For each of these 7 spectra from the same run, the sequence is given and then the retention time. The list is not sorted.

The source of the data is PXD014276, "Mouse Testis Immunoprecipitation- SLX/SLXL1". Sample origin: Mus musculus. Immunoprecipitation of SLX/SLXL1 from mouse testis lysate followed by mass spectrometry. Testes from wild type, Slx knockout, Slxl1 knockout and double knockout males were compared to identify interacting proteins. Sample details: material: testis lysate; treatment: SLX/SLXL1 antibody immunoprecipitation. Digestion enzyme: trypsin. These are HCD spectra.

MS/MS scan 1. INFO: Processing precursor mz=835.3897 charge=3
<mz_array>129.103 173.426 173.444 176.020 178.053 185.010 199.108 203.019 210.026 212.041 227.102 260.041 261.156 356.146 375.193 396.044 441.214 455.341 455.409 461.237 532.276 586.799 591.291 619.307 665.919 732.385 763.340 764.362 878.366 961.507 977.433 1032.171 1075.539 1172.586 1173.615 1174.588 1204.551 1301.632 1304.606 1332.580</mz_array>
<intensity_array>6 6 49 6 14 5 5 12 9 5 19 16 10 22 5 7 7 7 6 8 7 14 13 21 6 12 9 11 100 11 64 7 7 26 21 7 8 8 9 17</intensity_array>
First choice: RGYVDGDDVPEEPNTQISAAENK
Est. probability: 99%
Peak assignments: 129.103 is y1-H2O | 199.108 is internal-PE-CO | 227.102 is internal-PE | 261.156 is y2 | 356.146 is internal-PEE | 461.237 is y4 | 532.276 is y5 | 586.799 is y11^2 | 591.291 is b5 | 619.307 is y6 | 732.385 is y7 | 763.340 is b7 | 764.362 is y14^2 | 878.366 is b8 | 961.507 is y9 | 977.433 is b9 | 1075.539 is y10 | 1172.586 is y11 | 1301.632 is y12 | 1332.580 is b12
RT (min): 75.6

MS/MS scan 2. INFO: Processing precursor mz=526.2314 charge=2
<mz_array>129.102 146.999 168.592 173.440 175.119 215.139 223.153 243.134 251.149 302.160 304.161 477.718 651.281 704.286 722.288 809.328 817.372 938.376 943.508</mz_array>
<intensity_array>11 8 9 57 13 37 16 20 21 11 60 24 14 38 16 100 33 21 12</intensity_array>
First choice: LESSSEDER
Est. probability: 99%
Peak assignments: 175.119 is y1 | 215.139 is a2 | 243.134 is b2 | 304.161 is y2 | 704.286 is y6-H2O | 722.288 is y6 | 809.328 is y7 | 938.376 is y8
RT (min): 25.6

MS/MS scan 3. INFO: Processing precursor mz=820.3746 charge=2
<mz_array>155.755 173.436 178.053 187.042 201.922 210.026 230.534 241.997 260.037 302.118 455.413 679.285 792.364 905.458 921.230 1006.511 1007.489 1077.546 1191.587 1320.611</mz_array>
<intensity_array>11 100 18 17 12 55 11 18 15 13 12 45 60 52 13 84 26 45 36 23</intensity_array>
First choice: MSTENATILC(+57.02)NTER
Est. probability: 99%
Peak assignments: 302.118 is b3-H2O | 679.285 is y5 | 792.364 is y6 | 905.458 is y7 | 1006.511 is y8 | 1077.546 is y9 | 1191.587 is y10 | 1320.611 is y11
RT (min): 71.8

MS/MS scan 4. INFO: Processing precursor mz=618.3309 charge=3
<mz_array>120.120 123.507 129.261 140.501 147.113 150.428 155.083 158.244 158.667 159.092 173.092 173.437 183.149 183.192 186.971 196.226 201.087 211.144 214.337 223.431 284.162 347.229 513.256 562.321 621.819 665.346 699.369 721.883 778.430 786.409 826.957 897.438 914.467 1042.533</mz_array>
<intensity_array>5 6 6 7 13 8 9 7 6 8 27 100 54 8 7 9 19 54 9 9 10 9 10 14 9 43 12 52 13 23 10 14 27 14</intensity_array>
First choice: AEPLISTVQQSHSQTVK
Est. probability: 99%
Peak assignments: 147.113 is y1 | 173.092 is a2 | 183.149 is internal-PL-CO | 201.087 is b2 | 211.144 is internal-PL | 347.229 is y3 | 513.256 is y9-NH3^2 | 562.321 is y5 | 621.819 is y11^2 | 665.346 is y12^2 | 699.369 is y6 | 721.883 is y13^2 | 778.430 is y14^2 | 786.409 is y7 | 826.957 is y15^2 | 897.438 is y8-NH3 | 914.467 is y8 | 1042.533 is y9
RT (min): 60.3

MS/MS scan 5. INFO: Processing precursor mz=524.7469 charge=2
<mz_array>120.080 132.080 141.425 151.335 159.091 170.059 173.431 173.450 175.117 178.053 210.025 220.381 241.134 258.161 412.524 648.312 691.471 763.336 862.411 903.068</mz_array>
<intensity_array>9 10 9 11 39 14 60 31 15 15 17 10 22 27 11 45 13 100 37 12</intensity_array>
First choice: WVDGWETR
Est. probability: 99%
Peak assignments: 159.091 is imm(W) | 175.117 is y1 | 258.161 is a2 | 648.312 is y5 | 763.336 is y6 | 862.411 is y7
RT (min): 84.6

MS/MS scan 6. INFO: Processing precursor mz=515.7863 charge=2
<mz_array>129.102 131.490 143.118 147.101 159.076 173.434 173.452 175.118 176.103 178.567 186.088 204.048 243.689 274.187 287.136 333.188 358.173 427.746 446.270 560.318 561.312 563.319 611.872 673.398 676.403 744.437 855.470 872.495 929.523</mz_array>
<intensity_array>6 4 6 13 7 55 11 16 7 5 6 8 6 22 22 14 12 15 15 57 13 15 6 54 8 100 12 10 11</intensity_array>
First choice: TGQAINIASR
Est. probability: 99%
Peak assignments: 159.076 is b2 | 175.118 is y1 | 186.088 is internal-GQ | 287.136 is b3 | 333.188 is y3 | 358.173 is b4 | 427.746 is y8-H2O^2 | 446.270 is y4 | 560.318 is y5 | 673.398 is y6 | 744.437 is y7 | 855.470 is y8-NH3 | 872.495 is y8 | 929.523 is y9
RT (min): 51.3

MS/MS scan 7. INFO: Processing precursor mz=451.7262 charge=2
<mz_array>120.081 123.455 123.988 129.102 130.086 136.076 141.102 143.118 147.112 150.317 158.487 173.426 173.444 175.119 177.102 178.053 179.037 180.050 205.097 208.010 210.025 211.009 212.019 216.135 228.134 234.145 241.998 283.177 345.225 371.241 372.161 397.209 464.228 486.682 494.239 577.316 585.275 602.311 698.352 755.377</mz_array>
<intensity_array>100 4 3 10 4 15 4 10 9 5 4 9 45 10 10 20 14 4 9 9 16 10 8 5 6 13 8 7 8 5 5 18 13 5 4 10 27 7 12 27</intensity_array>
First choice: FGLGMYSK
Est. probability: 99%
Peak assignments: 120.081 is imm(F) | 129.102 is y1-H2O | 130.086 is y1-NH3 | 136.076 is imm(Y) | 147.112 is y1 | 177.102 is a2 | 205.097 is b2 | 216.135 is y2-H2O | 228.134 is internal-GLG | 234.145 is y2 | 397.209 is y3 | 585.275 is y5 | 698.352 is y6 | 755.377 is y7
RT (min): 82.2